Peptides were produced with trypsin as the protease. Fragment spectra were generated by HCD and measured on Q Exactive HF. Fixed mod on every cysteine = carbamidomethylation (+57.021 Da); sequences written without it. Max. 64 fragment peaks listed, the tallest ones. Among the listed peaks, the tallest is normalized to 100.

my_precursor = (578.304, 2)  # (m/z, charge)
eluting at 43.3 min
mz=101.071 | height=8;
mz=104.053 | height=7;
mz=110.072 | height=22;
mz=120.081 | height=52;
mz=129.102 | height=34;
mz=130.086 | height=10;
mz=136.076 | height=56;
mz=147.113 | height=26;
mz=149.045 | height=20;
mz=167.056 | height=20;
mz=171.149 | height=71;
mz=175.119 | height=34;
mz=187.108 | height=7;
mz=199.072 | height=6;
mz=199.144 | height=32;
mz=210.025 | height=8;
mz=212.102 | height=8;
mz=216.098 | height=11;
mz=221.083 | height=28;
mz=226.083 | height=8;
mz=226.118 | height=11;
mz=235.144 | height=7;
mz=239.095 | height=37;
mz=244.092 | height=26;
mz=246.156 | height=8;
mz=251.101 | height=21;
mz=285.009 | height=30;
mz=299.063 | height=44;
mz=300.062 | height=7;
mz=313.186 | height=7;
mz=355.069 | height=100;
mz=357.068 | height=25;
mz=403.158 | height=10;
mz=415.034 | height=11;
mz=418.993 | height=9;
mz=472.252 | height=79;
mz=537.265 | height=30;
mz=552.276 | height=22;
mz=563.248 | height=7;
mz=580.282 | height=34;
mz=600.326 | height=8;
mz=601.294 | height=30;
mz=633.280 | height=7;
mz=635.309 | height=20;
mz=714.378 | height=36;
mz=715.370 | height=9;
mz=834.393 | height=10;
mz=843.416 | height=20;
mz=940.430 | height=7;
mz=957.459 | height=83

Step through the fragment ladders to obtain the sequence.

Precursor m/z = 578.304, charge = 2+, neutral mass = 1154.593 Da.

The y ions, taken from the C-terminus, build up from water plus a proton (19.018):
y1 175.119: +156.101 = R
y? 472.252: +297.133 = a stretch of undetermined residues
y? 601.294: +129.042 = E
y? 714.378: +113.084 = L/I
y? 843.416: +129.038 = E
y? 957.459: +114.043 = N
From the final y ion to the full peptide (MH+): 198.14 = perhaps V + V

b-ion series, N-terminus onward, starting at 1.007 (a proton):
b2 199.144: +198.137 = perhaps V + V
b3 313.186: +114.042 = N

Putting the steps together: {198.137}NELE{297.133}R. This is not a full sequence. Mass does not tell L from I, so L stands for either.

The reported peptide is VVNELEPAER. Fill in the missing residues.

The gap of 198.137 is VV, calculated 198.137.
The gap of 297.133 is PAE, calculated 297.132.
The whole peptide comes to 1154.593 Da, against 1154.593 measured.

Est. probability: 0.99
Peak identities: 171.149 -> a2+; 175.119 -> y1+; 199.144 -> b2+; 313.186 -> b3+; 472.252 -> y4+; 601.294 -> y5+; 714.378 -> y6+; 843.416 -> y7+; 940.430 -> y8-NH3+; 957.459 -> y8+